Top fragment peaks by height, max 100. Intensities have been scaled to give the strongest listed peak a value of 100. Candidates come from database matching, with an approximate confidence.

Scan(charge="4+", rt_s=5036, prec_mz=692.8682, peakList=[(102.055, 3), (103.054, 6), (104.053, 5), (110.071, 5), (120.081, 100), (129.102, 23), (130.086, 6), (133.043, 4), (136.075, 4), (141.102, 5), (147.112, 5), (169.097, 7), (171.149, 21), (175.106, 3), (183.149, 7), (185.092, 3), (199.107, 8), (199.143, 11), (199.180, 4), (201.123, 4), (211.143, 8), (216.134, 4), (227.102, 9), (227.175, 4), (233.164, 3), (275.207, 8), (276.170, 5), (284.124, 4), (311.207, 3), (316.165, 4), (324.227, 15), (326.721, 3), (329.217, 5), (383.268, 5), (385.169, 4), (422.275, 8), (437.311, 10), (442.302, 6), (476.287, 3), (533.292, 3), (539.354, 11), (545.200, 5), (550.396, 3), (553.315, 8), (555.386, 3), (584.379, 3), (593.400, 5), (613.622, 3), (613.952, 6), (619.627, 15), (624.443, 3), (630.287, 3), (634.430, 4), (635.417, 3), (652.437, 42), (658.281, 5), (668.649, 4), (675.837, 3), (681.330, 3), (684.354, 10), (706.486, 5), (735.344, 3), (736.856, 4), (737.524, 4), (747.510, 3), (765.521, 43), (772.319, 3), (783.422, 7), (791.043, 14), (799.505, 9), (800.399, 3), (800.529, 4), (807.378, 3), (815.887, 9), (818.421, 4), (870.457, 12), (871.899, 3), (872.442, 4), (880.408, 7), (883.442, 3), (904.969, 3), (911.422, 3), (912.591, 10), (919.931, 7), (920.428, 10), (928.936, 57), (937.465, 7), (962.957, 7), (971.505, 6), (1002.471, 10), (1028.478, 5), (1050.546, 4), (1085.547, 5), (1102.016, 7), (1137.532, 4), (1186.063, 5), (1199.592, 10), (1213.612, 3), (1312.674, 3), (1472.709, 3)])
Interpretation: SKLPILIFPEGTC(cam)INNTSVMMFKK
Confidence: very strong, 99%
Alternatives: none
Mods: carbamidomethylation on C13
Elemental formula: C125H206N30O34S3
Calculated monoisotopic mass: 2767.4475 Da
Error: -1.4 ppm
Explained intensity: 73%
Cleavages seen: 20 of 23
Protein match: Glycerol-3-phosphate acyltransferase 4 (GPAT4, Q86UL3)
Protein positions: 313-336
Species: Homo sapiens
Matched peaks: 102.055 [imm. E]; 104.053 [imm. M]; 120.081 [imm. F]; 129.102 [y1-H2O]; 130.086 [y1-NH3]; 133.043 [imm. C(cam)]; 147.112 [y1]; 183.149 [int. LP-CO]; 199.107 [b2-NH3]; 199.180 [int. IL-CO]; 211.143 [int. LP]; 216.134 [b2]; 227.102 [int. PE]; 227.175 [int. IL]; 275.207 [y2]; 276.170 [int. FK]; 284.124 [int. PEG]; 311.207 [b3-H2O]; 324.227 [int. LPI]; 326.721 [b6²⁺]; 329.217 [b3]; 383.268 [b7²⁺]; 385.169 [int. PEGT]; 422.275 [y3]; 437.311 [int. LPIL]; 539.354 [b5]; 545.200 [int. PEGTC(cam)]; 553.315 [y4]; 584.379 [int. PILIF]; 619.627 [y16³⁺]; 624.443 [a6]; 634.430 [b6-H2O]; 652.437 [b6]; 658.281 [int. PEGTC(cam)I]; 668.649 [y17³⁺]; 684.354 [y5]; 736.856 [y12²⁺]; 737.524 [a7]; 747.510 [b7-H2O]; 765.521 [b7]; 783.422 [y6]; 807.378 [y14-NH3²⁺]; 815.887 [y14²⁺]; 870.457 [y7]; 871.899 [y15-NH3²⁺]; 880.408 [y15²⁺]; 912.591 [b8]; 919.931 [y16-H2O²⁺]; 920.428 [y16-NH3²⁺]; 928.936 [y16²⁺]; 971.505 [y8]; 1002.471 [y17²⁺]; 1085.547 [y9]; 1199.592 [y10]; 1312.674 [y11]; 1472.709 [y12]

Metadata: Sample organism: Homo sapiens. The sample: extract: whole proteome; method: triplex SILAC (light/medium/heavy), basic reversed-phase fractionation, Q Exactive; silac mix: light lenalidomide 1 uM, medium lenalidomide 10 uM, heavy DMSO; fraction: 09. The peptides result from digestion with trypsin. Ion dissociation was performed by HCD.